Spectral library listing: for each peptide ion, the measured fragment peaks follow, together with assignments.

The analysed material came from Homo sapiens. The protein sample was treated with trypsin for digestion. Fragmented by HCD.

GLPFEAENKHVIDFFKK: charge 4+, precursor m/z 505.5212
102.054	4	E immonium
110.071	11	H immonium
120.080	39	F immonium
129.102	45	y1-H2O
130.065	26	?
130.085	10	y1-NH3
132.080	3	?
136.075	9	?
142.109	4	?
143.117	100	a2
147.112	15	y1
159.091	10	?
170.059	8	?
171.112	17	b2
173.128	4	?
175.118	2	?
185.127	2	?
185.164	2	?
187.143	2	?
197.128	6	?
201.123	2	?
215.138	16	?
217.132	41	int(PF-CO)
226.116	2	?
231.123	2	?
237.133	2	int(HV)
243.133	2	?
245.128	17	int(PF)
249.122	7	int(FE-CO)
255.145	4	?
272.174	8	?
275.123	2	?
275.206	9	y2
276.169	6	int(FK)
277.116	6	int(FE)
283.174	4	?
285.173	9	y4²⁺
314.711	5	?
324.143	2	?
328.708	2	?
345.198	2	y8³⁺
374.169	11	int(PFE)
422.273	6	y3
425.906	8	y10³⁺
427.544	2	?
445.204	2	int(PFEA)
458.491	2	?
458.740	6	?
462.994	25	y15⁴⁺
463.245	32	y15⁴⁺ isotope
465.240	2	int(HVID)
468.218	7	?
477.225	9	?
496.235	2	?
496.483	2	?
512.762	4	?
517.293	9	y8²⁺
526.760	11	?
529.613	4	?
533.304	7	?
543.318	9	?
562.274	2	b10²⁺
563.286	4	?
569.345	11	y4
584.638	9	y14³⁺
592.281	2	?
611.312	6	?
616.990	31	y15³⁺
620.311	17	?
638.361	17	y10²⁺
640.812	6	?
641.316	8	?
654.354	2	?
668.273	2	?
684.367	16	y5
691.308	5	?
700.843	2	?
703.377	2	?
714.345	5	?
730.371	2	?
733.397	9	?
738.398	12	y12²⁺
738.900	13	y12²⁺ isotope
739.385	2	?
787.877	4	?
793.906	5	?
797.450	13	y6
802.920	20	y13²⁺
816.375	4	?
838.382	4	?
852.427	4	?
876.456	17	y14²⁺
876.954	21	y14²⁺ isotope
896.522	7	y7
935.428	2	?
942.472	2	?
993.532	6	?
1033.582	8	y8
1034.572	5	?
1183.563	4	?
Est. probability: 99%

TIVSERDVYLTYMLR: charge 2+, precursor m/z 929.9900
112.088	2	R-NH3 immonium
116.071	2	?
136.076	20	Y immonium
139.122	2	?
139.266	1	?
156.113	2	?
157.109	4	y1-H2O
158.093	8	y1-NH3
159.112	2	?
173.146	2	?
175.119	53	y1
175.134	2	?
187.144	52	a2
205.464	1	?
215.120	3	?
215.139	49	b2
217.082	3	int(SE)
217.137	3	?
265.119	2	int(TY)
271.176	16	y2-NH3
288.203	7	y2
313.275	2	?
314.208	10	b3
356.157	2	?
360.191	2	?
401.240	3	b4
402.219	9	y3-NH3
419.242	4	y3
453.544	2	?
471.181	2	?
565.281	8	y4-NH3
570.254	4	?
582.307	12	y4
588.822	2	b10²⁺
613.683	2	?
630.336	11	b11-H2O²⁺
639.341	3	b11²⁺
639.843	8	?
665.354	31	y10²⁺
666.347	8	?
683.359	13	y5
686.386	4	b6
704.396	17	?
711.867	3	b12-H2O²⁺
712.365	6	b12-NH3²⁺
730.381	2	?
766.370	2	?
773.387	3	y12²⁺
773.900	4	?
784.382	3	b7-NH3
796.435	10	y6
801.409	28	b7
814.417	2	y13-NH3²⁺
814.922	7	?
822.924	6	y13²⁺
823.916	2	?
872.483	3	a8
879.477	7	y14²⁺
892.943	2	?
899.468	3	?
900.480	11	b8
902.457	3	?
907.475	3	?
907.980	79	?
908.478	100	?
915.487	8	?
920.987	32	prec-H2O²⁺
921.486	60	prec-NH3²⁺
931.983	16	?
959.505	21	y7
1058.577	27	y8
1063.543	11	b9
1148.638	3	a10
1149.627	4	?
1157.575	3	?
1173.594	20	y9
1176.621	14	b10
1178.637	3	?
1233.646	3	?
1259.650	8	b11-H2O
1277.676	17	b11
1312.672	8	y10-NH3
1313.692	7	?
1440.728	10	b12
1441.748	15	?
1486.723	3	?
1528.755	25	y12-NH3
1529.722	18	?
1530.765	12	?
1543.783	3	a13
1571.784	10	b13
1627.804	8	y13-NH3
1628.798	12	y13-NH3 isotope
1656.852	7	?
1657.871	10	?
1658.847	3	?
1684.874	12	b14
1685.858	19	?
1702.904	3	?
1703.880	3	?
Est. probability: 99%

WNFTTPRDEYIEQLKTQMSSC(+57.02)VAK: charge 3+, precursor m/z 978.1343
101.071	18	Q immonium
110.071	11	?
120.080	20	F immonium
129.065	8	?
129.102	83	y1-H2O
130.065	9	?
130.086	20	y1-NH3
132.080	9	?
133.042	14	C(cam) immonium
136.075	21	Y immonium
137.116	4	?
147.112	36	y1
159.091	62	W immonium
185.127	5	?
185.164	5	?
200.139	13	y2-H2O
214.096	13	?
218.149	48	y2
230.113	5	int(TQ)
242.185	12	int(LK)
284.101	32	b2-NH3
301.128	39	b2
317.217	11	y3
371.186	8	?
401.177	10	int(RDE)
448.196	15	b3
564.278	5	y5
570.279	19	y10²⁺
627.313	9	?
637.383	10	?
641.798	5	?
651.309	26	y6
655.793	5	b10²⁺
682.839	9	?
690.848	8	y12²⁺
755.361	9	y13²⁺
776.853	13	b12²⁺
782.351	27	y7
783.368	11	?
785.367	10	?
786.359	5	?
819.384	4	?
840.881	18	b13²⁺
893.395	12	?
897.924	10	?
903.434	10	b7
910.409	31	y8
948.470	11	?
961.469	8	b15²⁺
963.452	7	?
963.794	15	?
966.788	9	?
972.132	11	prec-H2O³⁺
972.461	44	prec-NH3³⁺
980.490	13	?
981.462	5	?
993.445	10	y9-H2O
994.446	11	y9-H2O isotope
1003.470	7	b16-NH3²⁺
1011.453	100	y9
1011.993	13	b16²⁺
1018.458	12	b8
1031.481	11	?
1067.510	8	b17-NH3²⁺
1076.024	7	b17²⁺
1076.521	16	b17²⁺ isotope
1133.535	10	y19-NH3²⁺
1139.551	49	y10
1141.537	20	b18²⁺
1147.516	11	b9
1194.059	5	?
1226.617	5	?
1235.080	5	?
1243.097	10	y21²⁺
1245.592	8	?
1252.619	15	y11
1254.616	12	?
1264.088	9	?
1273.734	10	?
1274.766	5	?
1293.553	5	b10-NH3
1308.602	11	b21²⁺
1309.094	20	b21²⁺ isotope
1310.584	26	b10
1312.570	15	?
1316.644	17	y22²⁺
1317.628	20	?
1358.614	11	?
1373.652	8	y23²⁺
1379.627	5	?
1380.660	10	?
1381.659	11	?
1394.137	11	?
1423.656	18	b11
1552.689	27	b12
1553.704	30	b12 isotope
1680.769	17	b13
1766.810	10	?
1793.837	19	b14
1795.835	13	?
Est. probability: 99%

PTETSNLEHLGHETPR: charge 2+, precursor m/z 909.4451
171.113	7	a2
175.119	9	y1
181.097	11	b2-H2O
199.108	11	b2
231.097	3	int(TE)
255.145	5	y2-NH3
272.172	28	y2
310.140	14	b3-H2O
314.134	3	int(TET-H2O)
328.150	14	b3
329.193	7	?
332.144	3	int(TET)
373.219	37	y3
411.189	6	b4-H2O
429.199	13	b4
473.745	4	y8²⁺
480.210	3	?
484.251	3	y4-H2O
498.223	7	b5-H2O
502.262	20	y4
516.230	5	b5
527.245	3	?
538.261	2	?
545.257	3	?
567.244	3	?
594.810	2	y10²⁺
595.224	6	?
612.265	6	b6-H2O
613.252	6	b6-NH3
630.276	9	b6
635.790	2	?
639.322	26	y5
651.832	6	y11²⁺
652.323	6	?
679.316	3	y6-NH3
695.348	12	y12²⁺
696.343	100	y6
708.318	3	?
715.363	7	a7
725.346	4	b7-H2O
726.332	5	b7-NH3
736.866	4	y13-H2O²⁺
743.356	12	b7
745.870	25	y13²⁺
752.372	2	?
801.390	11	y14-H2O²⁺
809.426	52	y7
810.403	28	?
810.895	15	?
834.389	2	?
837.372	2	?
843.894	3	?
844.403	4	a8
848.410	4	?
851.910	11	y15-H2O²⁺
854.387	6	b8-H2O
855.373	7	b8-NH3
856.907	5	?
857.400	7	?
860.916	24	y15²⁺
865.907	11	?
869.924	3	?
872.401	11	b8
878.421	4	?
878.920	7	?
882.919	3	?
885.489	1	?
887.428	18	?
890.452	4	?
891.437	11	?
891.925	14	?
900.438	70	prec-H2O²⁺
900.934	91	prec-NH3²⁺
902.453	4	?
928.477	1	y8-H2O
946.486	85	y8
981.459	8	a9
991.443	4	b9-H2O
1009.455	25	b9
1057.532	5	?
1058.514	3	?
1075.527	56	y9
1085.509	2	?
1094.554	5	a10
1105.525	4	b10-NH3
1122.542	29	b10
1179.560	11	b11
1188.611	23	y10
1285.628	4	y11-NH3
1288.622	3	a12
1302.655	20	y11
1316.623	8	b12
1371.683	3	y12-H2O
1389.686	23	y12
1445.663	16	b13
1490.737	12	y13
1528.704	6	b14-H2O
1546.708	7	b14
1619.795	5	?
1721.854	2	?
Est. probability: 99%